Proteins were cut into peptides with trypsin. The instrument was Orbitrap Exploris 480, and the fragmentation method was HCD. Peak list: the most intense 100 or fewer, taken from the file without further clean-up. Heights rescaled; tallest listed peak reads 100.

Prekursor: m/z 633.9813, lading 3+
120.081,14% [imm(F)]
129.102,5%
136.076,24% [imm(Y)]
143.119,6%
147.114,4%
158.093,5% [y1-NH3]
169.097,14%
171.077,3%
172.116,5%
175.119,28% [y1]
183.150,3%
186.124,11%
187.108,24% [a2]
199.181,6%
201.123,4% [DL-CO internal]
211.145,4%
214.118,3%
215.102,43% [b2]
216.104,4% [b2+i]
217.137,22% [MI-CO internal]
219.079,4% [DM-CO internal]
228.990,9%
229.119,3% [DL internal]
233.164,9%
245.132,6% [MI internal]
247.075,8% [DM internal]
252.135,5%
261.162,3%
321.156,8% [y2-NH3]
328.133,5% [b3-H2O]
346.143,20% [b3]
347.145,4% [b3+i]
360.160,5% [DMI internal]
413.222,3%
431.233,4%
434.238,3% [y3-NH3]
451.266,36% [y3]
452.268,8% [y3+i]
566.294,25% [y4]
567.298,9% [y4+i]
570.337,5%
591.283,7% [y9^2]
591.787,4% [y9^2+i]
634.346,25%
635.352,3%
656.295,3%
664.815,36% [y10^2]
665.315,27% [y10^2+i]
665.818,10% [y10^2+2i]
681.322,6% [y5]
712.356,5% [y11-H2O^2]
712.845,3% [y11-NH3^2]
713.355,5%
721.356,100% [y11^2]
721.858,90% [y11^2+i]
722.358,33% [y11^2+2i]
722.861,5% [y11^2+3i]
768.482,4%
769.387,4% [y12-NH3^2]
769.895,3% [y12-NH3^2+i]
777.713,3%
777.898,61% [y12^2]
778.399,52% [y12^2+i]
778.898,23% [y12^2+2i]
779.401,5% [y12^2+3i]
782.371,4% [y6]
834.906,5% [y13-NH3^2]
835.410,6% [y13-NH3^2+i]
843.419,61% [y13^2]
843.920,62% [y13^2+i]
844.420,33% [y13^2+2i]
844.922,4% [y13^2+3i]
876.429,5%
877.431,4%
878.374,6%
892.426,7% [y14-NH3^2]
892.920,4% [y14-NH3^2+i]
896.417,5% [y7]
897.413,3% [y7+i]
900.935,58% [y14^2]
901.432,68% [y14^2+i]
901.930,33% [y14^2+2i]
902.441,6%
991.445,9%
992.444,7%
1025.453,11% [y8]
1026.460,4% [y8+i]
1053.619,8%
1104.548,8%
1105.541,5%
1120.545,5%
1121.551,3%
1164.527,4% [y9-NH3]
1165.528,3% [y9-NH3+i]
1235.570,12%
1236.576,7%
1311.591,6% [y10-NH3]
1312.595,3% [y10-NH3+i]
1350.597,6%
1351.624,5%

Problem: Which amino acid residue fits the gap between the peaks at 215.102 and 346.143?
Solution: The gap comes to 131.041. The residue that fits is methionine (M), residue mass 131.040.

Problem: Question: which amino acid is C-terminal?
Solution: That is arginine (R).

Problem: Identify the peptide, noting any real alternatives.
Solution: VDMIIFRENTDDLYR (99%)

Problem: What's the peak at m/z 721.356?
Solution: m/z: 721.356 | Ion: y11^2 | Description: the last 11 residues (IFRENTDDLYR), charge 2+